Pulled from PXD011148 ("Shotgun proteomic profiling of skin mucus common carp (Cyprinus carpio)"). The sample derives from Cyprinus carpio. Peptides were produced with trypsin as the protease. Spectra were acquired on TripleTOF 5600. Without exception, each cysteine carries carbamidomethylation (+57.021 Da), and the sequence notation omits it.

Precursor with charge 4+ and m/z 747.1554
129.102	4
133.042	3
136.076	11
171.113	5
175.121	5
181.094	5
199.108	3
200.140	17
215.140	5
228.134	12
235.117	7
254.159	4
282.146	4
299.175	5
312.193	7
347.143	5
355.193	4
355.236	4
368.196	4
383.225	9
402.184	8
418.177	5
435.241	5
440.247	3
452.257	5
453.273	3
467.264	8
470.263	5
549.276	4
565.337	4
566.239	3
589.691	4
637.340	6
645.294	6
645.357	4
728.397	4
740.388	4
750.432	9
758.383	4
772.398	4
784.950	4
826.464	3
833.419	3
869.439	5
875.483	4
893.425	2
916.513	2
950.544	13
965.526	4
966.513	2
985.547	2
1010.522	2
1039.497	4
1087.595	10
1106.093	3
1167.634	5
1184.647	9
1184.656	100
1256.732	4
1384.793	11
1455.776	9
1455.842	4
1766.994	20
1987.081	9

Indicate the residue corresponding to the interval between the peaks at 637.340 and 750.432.
The step is 113.092; leucine or isoleucine (L/I) has residue mass 113.084 and matches it.

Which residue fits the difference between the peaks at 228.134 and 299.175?
The observed gap, 71.041, agrees with the residue mass of alanine (A), 71.037.

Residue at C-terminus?
R, arginine.

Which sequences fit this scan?
NIASVCLQIGYPTLASIPHSIINGYKR, almost certain

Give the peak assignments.
1184.656 y10; 1766.994 y16; 200.140 a2; 950.544 y8; 228.134 b2; 1384.793 y12; 136.076 immonium Y; 1087.595 y9; 750.432 y6; 1987.081 y18; 402.184 int CLQ; 467.264 b5-H2O; 312.193 int PTL; 235.117 int PH; 645.294 b6; 637.340 y5; 175.121 y1; 171.113 int IG; 1167.634 y10-NH3; 299.175 b3; 418.177 int ASVC; 215.140 int TL; 470.263 int PTLAS; 875.483 y16-NH3(2+); 355.236 int LQI; 368.196 b4-H2O; 740.388 b7-H2O; 282.146 b3-NH3; 728.397 y13(2+); 758.383 b7; 784.950 y14(2+); 965.526 y17(2+); 133.042 immonium C(cam); 199.108 int PT; 1106.093 y20-NH3(2+); 826.464 y15-H2O(2+); 985.547 y18-NH3(2+)

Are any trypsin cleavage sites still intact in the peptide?
1 left uncut: after K26.

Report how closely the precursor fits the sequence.
The error is +0.6 ppm, given a calculated m/z of 747.1549.